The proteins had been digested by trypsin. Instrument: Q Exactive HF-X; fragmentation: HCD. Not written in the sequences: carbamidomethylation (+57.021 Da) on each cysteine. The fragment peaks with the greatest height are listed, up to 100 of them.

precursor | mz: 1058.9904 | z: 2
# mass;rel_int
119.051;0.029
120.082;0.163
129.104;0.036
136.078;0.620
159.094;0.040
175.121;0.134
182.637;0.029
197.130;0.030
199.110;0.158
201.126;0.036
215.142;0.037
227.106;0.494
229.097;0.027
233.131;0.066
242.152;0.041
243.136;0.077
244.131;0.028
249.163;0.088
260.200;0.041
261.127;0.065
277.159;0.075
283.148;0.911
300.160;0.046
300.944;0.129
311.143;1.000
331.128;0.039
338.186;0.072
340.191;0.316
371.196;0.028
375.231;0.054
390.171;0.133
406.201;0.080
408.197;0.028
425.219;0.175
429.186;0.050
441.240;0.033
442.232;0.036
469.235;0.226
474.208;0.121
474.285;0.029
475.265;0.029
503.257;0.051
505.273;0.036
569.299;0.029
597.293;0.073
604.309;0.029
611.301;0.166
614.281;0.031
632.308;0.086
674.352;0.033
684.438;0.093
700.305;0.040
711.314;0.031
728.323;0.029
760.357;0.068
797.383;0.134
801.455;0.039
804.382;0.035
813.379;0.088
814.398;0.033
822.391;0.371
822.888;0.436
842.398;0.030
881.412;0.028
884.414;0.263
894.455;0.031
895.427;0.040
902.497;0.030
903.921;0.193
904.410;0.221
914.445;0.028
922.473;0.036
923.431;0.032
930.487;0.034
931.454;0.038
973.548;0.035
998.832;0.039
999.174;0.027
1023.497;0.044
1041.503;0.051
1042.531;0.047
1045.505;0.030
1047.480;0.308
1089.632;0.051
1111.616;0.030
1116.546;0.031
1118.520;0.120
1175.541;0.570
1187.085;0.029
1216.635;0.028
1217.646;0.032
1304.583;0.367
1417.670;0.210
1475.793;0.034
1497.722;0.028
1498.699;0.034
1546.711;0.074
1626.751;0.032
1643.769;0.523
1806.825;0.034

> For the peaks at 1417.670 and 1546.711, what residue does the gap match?
Observed difference: 129.041. Matching residue: glutamate (E). Residue mass: 129.043.

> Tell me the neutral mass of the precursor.
2115.966 Da. Working: subtract the proton mass 1.00728 from the m/z, then multiply by 2.

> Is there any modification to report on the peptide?
No, none to report.

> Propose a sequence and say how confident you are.
YFYPELEGAYSWWSYR
Confidence: 99%
Could also be: none

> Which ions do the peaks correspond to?
175.12 (y1+); 338.19 (y2+); 425.22 (y3+); 611.30 (y4+); 797.38 (y5+); 884.41 (y6+); 1047.48 (y7+); 1118.52 (y8+); 1175.54 (y9+); 1304.58 (y10+); 1417.67 (y11+); 1546.71 (y12+); 1643.77 (y13+); 822.39 (y13++); 1806.83 (y14+); 903.92 (y14++); 311.14 (b2+); 474.21 (b3+); 700.31 (b5+); 408.20 (y3-NH3+); 1626.75 (y13-NH3+); 283.15 (a2+); 199.11 (internal-PE-CO); 215.14 (internal-EL-CO); 227.11 (internal-PE); 233.13 (internal-YP-CO); 243.14 (internal-EL); 261.13 (internal-YP); 300.16 (internal-LEG); 340.19 (internal-PEL); 371.20 (internal-LEGA); 390.17 (internal-YPE); 469.24 (internal-PELE); 503.26 (internal-YPEL); 597.29 (internal-PELEGA); 120.08 (Imm-F); 136.08 (Imm-Y); 159.09 (Imm-W); 822.89 (y13++ M+1)